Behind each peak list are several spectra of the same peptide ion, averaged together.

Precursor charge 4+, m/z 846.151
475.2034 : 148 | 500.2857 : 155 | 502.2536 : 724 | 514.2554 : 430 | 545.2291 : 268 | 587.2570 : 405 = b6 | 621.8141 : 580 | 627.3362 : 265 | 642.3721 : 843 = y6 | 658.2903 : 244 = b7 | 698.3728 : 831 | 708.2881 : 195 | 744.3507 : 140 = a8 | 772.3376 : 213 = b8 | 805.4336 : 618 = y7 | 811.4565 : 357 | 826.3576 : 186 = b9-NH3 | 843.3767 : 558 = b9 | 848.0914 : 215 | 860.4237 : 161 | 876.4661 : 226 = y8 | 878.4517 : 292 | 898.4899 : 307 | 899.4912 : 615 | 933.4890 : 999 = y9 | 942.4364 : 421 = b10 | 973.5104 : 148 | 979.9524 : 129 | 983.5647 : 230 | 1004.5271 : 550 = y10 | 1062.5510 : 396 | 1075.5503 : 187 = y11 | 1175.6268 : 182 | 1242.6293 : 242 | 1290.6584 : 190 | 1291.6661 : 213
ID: AEATDVANAVLDGTDC[+57.0215]VMLSGESAAGAYPEVAVK
Conf.: high, 90%
Share of listed intensity explained: 43%; Backbone bonds with an ion: 11 of 33; Stretches of unproven order: A1-V6, L11-S23, P29-K34

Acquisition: Source organism: Zea mays. How were the ions fragmented? By CID.